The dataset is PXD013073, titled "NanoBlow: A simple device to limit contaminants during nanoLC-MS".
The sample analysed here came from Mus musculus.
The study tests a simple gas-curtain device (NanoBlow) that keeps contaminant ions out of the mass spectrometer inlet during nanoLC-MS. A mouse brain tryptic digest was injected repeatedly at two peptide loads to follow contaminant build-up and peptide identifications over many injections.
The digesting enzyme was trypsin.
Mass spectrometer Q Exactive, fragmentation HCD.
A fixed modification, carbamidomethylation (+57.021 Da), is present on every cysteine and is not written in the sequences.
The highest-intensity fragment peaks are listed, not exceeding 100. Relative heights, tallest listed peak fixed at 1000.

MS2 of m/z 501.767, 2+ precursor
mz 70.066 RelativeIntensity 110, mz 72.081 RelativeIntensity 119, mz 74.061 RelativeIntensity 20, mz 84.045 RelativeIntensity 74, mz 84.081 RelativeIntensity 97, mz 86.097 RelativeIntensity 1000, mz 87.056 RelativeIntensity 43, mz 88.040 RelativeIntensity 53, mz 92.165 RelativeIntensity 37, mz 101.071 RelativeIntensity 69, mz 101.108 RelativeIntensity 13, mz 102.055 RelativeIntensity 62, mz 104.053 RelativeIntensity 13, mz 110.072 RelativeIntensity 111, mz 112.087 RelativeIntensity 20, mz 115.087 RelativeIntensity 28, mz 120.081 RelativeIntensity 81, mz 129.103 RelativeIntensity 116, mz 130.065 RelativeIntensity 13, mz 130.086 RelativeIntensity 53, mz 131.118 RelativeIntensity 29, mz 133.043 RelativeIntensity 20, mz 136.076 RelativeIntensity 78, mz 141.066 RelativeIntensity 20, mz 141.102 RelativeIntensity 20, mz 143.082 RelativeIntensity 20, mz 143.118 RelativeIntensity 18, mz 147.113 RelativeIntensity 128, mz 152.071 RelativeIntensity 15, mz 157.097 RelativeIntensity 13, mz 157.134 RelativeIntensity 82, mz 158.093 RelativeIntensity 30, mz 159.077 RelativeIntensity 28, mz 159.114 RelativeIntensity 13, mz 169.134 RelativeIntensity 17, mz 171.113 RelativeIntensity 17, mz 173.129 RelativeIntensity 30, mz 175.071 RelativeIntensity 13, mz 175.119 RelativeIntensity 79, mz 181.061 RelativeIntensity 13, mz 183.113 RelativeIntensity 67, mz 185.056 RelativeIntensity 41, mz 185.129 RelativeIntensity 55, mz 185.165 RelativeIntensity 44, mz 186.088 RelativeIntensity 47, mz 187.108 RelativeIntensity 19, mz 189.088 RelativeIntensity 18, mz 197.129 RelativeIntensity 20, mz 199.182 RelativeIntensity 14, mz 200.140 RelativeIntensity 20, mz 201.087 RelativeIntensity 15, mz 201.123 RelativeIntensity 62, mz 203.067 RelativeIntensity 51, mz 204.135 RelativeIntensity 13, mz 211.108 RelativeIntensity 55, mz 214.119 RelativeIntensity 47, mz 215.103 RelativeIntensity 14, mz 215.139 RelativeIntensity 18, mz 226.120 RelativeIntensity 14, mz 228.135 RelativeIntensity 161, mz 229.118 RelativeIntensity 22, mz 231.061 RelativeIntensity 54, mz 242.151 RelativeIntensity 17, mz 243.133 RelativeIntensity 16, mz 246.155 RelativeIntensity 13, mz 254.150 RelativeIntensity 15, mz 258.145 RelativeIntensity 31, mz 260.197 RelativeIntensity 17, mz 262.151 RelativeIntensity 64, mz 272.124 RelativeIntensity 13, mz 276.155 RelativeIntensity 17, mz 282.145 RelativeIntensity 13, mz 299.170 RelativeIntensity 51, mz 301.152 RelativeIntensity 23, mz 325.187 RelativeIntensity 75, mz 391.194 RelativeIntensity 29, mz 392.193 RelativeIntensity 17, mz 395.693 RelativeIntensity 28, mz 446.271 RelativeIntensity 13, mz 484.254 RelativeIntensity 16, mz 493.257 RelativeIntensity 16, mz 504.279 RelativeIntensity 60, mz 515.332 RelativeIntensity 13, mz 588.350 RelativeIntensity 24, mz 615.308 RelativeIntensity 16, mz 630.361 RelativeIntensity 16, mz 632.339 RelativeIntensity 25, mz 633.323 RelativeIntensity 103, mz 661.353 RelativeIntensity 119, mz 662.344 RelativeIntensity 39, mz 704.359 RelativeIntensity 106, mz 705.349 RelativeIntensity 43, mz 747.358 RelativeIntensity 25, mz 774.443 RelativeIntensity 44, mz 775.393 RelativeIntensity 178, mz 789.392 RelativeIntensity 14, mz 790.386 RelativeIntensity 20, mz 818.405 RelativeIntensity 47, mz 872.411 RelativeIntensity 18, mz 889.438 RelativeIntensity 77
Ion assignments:
- 175.119: y1 +R
- 262.151: y2 +S
- 391.194: y3 +E
- 504.279: y4 +I
- 633.323: y5 +E
- 704.359: y6 +A
- 775.393: y7 +A
- 889.438: y8 +N
- 228.135: b2 +IN
- 299.170: b3 +A
- 158.093: y1-NH3
- 615.308: y5-H2O
- 872.411: y8-NH3
- 211.108: b2-NH3
- 282.145: b3-NH3
- 200.140: a2
- 493.257: p-NH3++
- 115.087: int(AA-CO)
- 143.082: int(AA)
- 186.088: int(NA)
- 201.087: int(AE)
- 215.139: int(EI-CO)
- 243.133: int(EI)
- 272.124: int(AAE)
- 84.045: imm E-H2O
- 86.097: imm L/I
- 87.056: imm N
- 102.055: imm E
- 112.087: imm R-NH3
Candidate sequences:
- INAAEIESR (99%)
Mods: none | Chemical formula: C41H71N13O16 | Share of listed intensity explained: 47% | Bonds covered: 8 of 8 | Protein: Tyrosine-protein phosphatase non-receptor type 11 (Ptpn11, P35235) | Protein positions: 221-229 | Neutral mass: 1001.519 Da